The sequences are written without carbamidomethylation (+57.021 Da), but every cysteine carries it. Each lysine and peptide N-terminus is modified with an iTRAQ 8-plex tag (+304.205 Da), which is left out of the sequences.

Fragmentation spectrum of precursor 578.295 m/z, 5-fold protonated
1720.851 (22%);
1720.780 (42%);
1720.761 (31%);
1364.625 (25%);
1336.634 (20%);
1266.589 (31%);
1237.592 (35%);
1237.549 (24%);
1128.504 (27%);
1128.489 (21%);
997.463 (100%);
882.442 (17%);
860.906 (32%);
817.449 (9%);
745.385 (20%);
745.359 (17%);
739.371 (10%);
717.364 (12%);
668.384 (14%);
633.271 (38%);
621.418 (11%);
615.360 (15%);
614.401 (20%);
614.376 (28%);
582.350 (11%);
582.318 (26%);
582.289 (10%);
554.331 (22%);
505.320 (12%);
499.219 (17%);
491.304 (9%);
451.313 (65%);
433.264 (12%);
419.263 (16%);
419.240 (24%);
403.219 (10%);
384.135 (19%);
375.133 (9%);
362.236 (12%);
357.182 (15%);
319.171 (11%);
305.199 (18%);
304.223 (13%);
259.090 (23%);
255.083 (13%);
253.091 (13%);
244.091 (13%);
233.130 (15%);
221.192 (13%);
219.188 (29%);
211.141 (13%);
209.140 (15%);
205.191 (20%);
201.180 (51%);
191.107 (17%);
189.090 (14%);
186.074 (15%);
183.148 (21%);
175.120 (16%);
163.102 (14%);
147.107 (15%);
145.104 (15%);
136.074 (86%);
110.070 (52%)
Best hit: NYYHDMHVIQDMLVPLYK (prob. 0.99)
Chemical formula: C119[13C]14H203N31[15N]2O34S2
Theoretical neutral mass: 2886.5022 Da
Intensity explained: 52%
Bonds covered: 12 of 17
Peak labels:
- 110.07: H immonium
- 136.07: Y immonium
- 183.15: int. PL-CO
- 211.14: int. PL
- 244.09: int. QD
- 253.09: int. HD
- 375.13: int. QDM
- 384.14: int. HDM
- 419.26: b(1)
- 451.31: y(1)
- 499.22: b(5)(2+)
- 554.33: a(2)
- 582.32: b(2)
- 614.38: y(2)
- 633.27: b(7)(2+)
- 717.36: a(3)
- 739.37: b(9)(2+)
- 745.39: b(3)
- 860.91: b(11)(2+)
- 882.44: b(4)
- 997.46: b(5)
- 1128.50: b(6)
- 1336.63: a(8)
- 1364.63: b(8)
- 1720.78: b(11)

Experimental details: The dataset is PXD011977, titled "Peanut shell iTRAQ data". The sample was obtained from Arachis hypogaea. Sample conditions: run type: fraction series; material: shell; extract: high-pH reversed-phase peptide fraction; itraq channels: mixed treatment conditions. The proteins had been digested by trypsin. The instrument used was TripleTOF 5600.